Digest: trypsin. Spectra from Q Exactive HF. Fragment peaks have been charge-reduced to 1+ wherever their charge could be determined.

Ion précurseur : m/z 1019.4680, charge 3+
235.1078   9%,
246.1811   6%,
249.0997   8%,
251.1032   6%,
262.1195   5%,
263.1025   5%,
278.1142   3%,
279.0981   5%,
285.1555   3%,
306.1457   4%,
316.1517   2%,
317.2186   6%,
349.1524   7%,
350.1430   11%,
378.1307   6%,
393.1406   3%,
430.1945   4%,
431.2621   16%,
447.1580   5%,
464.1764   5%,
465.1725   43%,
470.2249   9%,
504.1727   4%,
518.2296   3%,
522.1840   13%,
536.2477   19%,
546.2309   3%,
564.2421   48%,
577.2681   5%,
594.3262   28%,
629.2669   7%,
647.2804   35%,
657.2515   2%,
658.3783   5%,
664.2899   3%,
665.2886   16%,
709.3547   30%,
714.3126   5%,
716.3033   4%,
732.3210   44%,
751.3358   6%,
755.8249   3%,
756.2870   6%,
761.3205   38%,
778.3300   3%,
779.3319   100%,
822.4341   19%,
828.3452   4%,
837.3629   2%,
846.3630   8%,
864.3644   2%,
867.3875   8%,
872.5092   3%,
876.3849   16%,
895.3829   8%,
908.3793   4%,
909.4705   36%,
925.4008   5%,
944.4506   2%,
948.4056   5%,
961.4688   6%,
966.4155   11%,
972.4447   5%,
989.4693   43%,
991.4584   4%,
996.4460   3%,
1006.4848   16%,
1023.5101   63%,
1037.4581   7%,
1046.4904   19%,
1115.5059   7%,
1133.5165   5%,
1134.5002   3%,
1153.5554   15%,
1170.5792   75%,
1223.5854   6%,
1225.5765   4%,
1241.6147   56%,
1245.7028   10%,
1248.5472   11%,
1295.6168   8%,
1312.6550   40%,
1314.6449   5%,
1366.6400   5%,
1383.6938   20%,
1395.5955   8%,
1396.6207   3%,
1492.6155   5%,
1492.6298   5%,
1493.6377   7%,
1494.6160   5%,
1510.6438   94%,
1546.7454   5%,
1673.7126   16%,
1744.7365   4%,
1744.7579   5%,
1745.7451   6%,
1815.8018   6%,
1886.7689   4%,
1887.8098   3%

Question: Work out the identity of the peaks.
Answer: 246.1811: y2, 317.2186: y3, 431.2621: y4, 594.3262: y5, 709.3547: y6, 822.4341: y7, 909.4705: y8, 1023.5101: y9, 1170.5792: y10, 1241.6147: y11, 1312.6550: y12, 1383.6938: y13, 1546.7454: y14, 249.0997: b2, 350.1430: b3, 465.1725: b4, 564.2421: b5, 665.2886: b6, 779.3319: b7, 876.3849: b8, 989.4693: b9, 1046.4904: b10, 1133.5165: b11, 1248.5472: b12, 1510.6438: b14, 755.8249: b14++, 1673.7126: b15, 837.3629: b15++, 1744.7365: b16, 1815.8018: b17, 1006.4848: y9-NH3, 1153.5554: y10-NH3, 1295.6168: y12-NH3, 447.1580: b4-H2O, 546.2309: b5-H2O, 647.2804: b6-H2O, 761.3205: b7-H2O, 972.4447: b9-NH3, 1115.5059: b11-H2O, 1492.6298: b14-H2O, 828.3452: b15-H2O++, 864.3644: b16-NH3++, 536.2477: a5, 751.3358: a7, 961.4688: a9, 235.1078: int. YA, 251.1032: int. DY-CO, 262.1195: int. FN, 263.1025: int. DF, 278.1142: int. YN, 279.0981: int. DY, 285.1555: int. NAV, 306.1457: int. YAA, 316.1517: int. TDV, 349.1524: int. FNS, 378.1307: int. DFD, 393.1406: int. DYN, 430.1945: int. DVTN, 464.1764: int. DYNA, 470.2249: int. PLGSD, 1493.6377: b14-H2O 13C, 1745.7451: b16 13C

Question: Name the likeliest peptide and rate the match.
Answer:
1. (pyro)-QHTDVTNPLGSDFDYAAAFNSLDYNAVK (99%)

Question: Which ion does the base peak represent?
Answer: m/z 779.3319 = b7; the first 7 residues (QHTDVTN), charge 1+.